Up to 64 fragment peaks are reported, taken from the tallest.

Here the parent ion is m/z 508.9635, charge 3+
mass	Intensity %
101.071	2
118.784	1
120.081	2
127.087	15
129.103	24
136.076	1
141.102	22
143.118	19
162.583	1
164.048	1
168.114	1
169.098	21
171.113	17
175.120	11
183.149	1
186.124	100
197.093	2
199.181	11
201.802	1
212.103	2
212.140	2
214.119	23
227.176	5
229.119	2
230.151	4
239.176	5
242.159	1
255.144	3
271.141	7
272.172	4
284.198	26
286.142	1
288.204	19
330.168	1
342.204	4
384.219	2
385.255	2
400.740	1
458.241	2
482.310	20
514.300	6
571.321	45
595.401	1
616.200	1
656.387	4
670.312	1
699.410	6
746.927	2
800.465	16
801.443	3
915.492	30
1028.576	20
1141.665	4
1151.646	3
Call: NVGILLDTKGPEIR
Estimated confidence: 99%
Elemental formula: C67H117N19O21
Protein match: Pyruvate kinase (pyk, P80885)
Protein positions: 60-73
Organism: Bacillus subtilis
Precursor neutral mass: 1523.869 Da
Order not shown by the fragments: N1-V2, P11-E12
Annotated peaks:
y1 175.12
y2 288.20
y4 514.30
y5 571.32
y6 699.41
y7 800.47
y7++ 400.74
y8 915.49
y9 1028.58
y10 1141.67
y12++ 656.39
b2 214.12
b3 271.14
b2-NH3 197.09
a2 186.12
GI-CO internal 143.12
GI internal 171.11
IL-CO internal 199.18
TK-H2O internal 212.14
IL internal 227.18
LD internal 229.12
TK internal 230.15
GIL internal 284.20
LDT internal 330.17
LLD internal 342.20

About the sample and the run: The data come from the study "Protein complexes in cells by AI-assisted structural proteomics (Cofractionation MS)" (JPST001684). The sample was prepared from Bacillus subtilis subsp. subtilis str. 168. Sample conditions: strain: 168. Digestion of the proteins employed trypsin. Data acquired on Q Exactive.